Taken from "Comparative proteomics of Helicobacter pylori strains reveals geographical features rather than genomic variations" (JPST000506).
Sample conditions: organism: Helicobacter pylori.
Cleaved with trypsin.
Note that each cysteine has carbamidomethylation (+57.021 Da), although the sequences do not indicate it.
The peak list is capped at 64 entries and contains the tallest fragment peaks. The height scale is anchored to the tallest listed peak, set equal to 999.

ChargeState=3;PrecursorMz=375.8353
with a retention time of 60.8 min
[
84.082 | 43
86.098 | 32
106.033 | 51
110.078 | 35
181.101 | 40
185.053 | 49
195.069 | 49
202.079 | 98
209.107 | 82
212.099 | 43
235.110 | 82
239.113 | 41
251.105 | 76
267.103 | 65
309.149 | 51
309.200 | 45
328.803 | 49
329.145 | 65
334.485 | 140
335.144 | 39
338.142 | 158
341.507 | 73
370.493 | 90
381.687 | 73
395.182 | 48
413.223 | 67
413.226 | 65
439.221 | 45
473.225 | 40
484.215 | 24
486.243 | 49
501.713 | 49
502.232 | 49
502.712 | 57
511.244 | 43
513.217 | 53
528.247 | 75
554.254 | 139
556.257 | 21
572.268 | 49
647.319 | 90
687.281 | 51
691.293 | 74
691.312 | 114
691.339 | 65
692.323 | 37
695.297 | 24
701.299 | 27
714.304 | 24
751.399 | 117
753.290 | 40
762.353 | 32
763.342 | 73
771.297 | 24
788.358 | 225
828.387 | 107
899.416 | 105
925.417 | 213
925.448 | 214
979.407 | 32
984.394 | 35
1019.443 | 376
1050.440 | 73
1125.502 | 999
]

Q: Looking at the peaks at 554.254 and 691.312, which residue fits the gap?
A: It works out to 137.058, which fits histidine (H) (residue mass 137.059).

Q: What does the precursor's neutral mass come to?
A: That works out to 1124.484 Da: (m/z − 1.00728) × 3.

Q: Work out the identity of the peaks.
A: 439.22 [y3 +YEK] | 554.25 [y4 +D] | 691.31 [y5 +H] | 788.36 [y6 +P] | 209.11 [b2 +AH] | 338.14 [b3 +E] | 572.27 [b5 +PH] | 687.28 [b6 +D] | 979.41 [b8 +YE] | 899.42 [y7-H2O] | 335.14 [b6-H2O++] | 1125.50 [p] | 84.08 [immonium K-NH3]

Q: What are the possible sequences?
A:
1. AHEPHDYEK (good, 95%)